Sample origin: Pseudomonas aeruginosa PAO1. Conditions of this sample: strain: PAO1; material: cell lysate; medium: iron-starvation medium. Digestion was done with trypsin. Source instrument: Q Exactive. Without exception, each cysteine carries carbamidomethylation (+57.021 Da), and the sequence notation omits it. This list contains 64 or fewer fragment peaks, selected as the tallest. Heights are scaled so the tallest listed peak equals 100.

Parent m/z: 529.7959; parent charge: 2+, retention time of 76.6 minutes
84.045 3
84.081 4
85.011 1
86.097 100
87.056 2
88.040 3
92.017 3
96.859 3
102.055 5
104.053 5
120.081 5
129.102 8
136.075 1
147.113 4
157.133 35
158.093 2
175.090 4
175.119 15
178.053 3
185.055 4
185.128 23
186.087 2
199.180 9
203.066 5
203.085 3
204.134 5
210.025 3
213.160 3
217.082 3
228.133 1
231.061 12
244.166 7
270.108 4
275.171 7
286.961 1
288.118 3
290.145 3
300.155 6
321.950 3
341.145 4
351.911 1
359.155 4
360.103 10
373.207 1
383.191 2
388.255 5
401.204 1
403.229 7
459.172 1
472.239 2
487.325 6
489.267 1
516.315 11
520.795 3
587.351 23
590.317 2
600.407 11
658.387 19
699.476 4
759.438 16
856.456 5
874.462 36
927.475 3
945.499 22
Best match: IADTAALLDR
Match confidence: 99%
Competing matches: -
PTMs: none
Molecular formula: C45H79N13O16
Calculated monoisotopic mass: 1057.5768 Da
Intensity explained: 68%
Measured neutral mass: 1057.577 Da
Interpreted peaks:
m/z 175.119: y1
m/z 290.145: y2
m/z 403.229: y3
m/z 516.315: y4
m/z 587.351: y5
m/z 658.387: y6
m/z 759.438: y7
m/z 874.462: y8
m/z 945.499: y9
m/z 185.128: b2
m/z 300.155: b3
m/z 401.204: b4
m/z 472.239: b5
m/z 158.093: y1-NH3
m/z 856.456: y8-H2O
m/z 383.191: b4-H2O
m/z 157.133: a2
m/z 373.207: a4
m/z 217.082: internal-DT
m/z 270.108: internal-ADT-H2O
m/z 288.118: internal-ADT
m/z 359.155: internal-ADTA
m/z 86.097: Imm-L/I
m/z 88.040: Imm-D